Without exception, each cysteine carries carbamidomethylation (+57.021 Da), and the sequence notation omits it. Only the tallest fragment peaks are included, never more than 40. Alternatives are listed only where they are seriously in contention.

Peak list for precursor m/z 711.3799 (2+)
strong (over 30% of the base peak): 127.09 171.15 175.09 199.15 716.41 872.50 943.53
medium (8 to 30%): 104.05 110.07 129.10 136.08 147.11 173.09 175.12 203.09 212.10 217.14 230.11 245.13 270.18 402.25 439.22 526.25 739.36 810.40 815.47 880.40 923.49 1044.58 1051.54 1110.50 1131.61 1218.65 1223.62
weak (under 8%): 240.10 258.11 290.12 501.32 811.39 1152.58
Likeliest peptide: VVATGALANVSYEK
How sure: very likely
Modified residues: none
Chemical formula: C63H104N16O21
Theoretical neutral mass: 1420.7562 Da
Error: -7.7 ppm
Matched intensity: 44%
Cleavages seen: 9 of 13
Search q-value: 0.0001
Protein match: Leucine--tRNA ligase, mitochondrial (leu-5, P15181)
Protein's organism: Neurospora crassa
Measured neutral mass: 1420.745 Da
Order not fixed by the main ion series: G5-A6, N9-V10, Y12-E13
Fragment ions:
y1: 147.11
y3: 439.22
y4: 526.25
y6: 739.36
y7: 810.40
y8: 923.49
y10: 1051.54
y11: 1152.58
y12: 1223.62
b2: 199.15
b3: 270.18
y1-18: 129.10
a2: 171.15
internal ATG-18: 212.10
internal ATG: 230.11
imm Y: 136.08

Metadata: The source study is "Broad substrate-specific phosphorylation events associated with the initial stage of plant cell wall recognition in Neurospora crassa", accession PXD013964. The sample was prepared from Neurospora crassa. Recorded for this sample: strain: FGSC 2489; genotype: wild type; medium: Vogel's salts, pre-grown on 2% sucrose; treatment: D-xylose; dose: 2 mM; time: 2 minute. The sample was digested using trypsin. The measurements were made on Q Exactive.